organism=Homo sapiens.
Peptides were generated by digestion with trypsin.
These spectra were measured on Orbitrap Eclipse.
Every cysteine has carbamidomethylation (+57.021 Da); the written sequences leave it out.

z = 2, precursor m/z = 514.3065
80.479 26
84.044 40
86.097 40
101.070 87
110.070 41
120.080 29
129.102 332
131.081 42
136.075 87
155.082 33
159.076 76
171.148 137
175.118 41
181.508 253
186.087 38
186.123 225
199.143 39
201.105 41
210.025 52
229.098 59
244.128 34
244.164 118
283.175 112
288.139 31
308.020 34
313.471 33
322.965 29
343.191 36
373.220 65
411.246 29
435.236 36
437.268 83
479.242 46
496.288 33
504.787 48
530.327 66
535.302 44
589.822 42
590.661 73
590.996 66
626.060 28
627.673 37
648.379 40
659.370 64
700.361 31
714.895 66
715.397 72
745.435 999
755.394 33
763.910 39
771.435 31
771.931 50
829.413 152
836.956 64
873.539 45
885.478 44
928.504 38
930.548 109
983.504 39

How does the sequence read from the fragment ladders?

The precursor has m/z 514.3065 and charge 2+, which gives a neutral mass of 1026.598 Da.

y ladder as read from the C-terminus, with water plus a proton (19.018) as the base:
y1 175.118: +156.100 = R
y ion 535.302: +360.184 = a gap, left open
y ion 648.379: +113.077 = L/I
y ion 745.435: +97.056 = P
y ion 873.539: +128.104 = K
y ion 930.548: +57.009 = G
Between the last y ion and the whole peptide (MH+): 97.06 = P

The b series is read from the N-terminus and starts from a proton (1.007):
b2 155.082: +154.075 = tentatively G + P, order unknown
b3 283.175: +128.093 = K

Putting the steps together: PGKPL[360.184]R. This is not a full sequence. Read L as L or I.

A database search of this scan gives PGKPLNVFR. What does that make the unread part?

360.184: NVF, 360.180 by calculation
Peptide mass: 1026.597 Da (calculated).

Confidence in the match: 99%
Peaks accounted for: 745.435: y6, 283.175: b3, 930.548: y8, 437.268: y7^2, 373.220: y6^2, 873.539: y7, 535.302: y4, 175.118: y1, 648.379: y5, 86.097: immonium L/I, 155.082: b2, 120.080: immonium F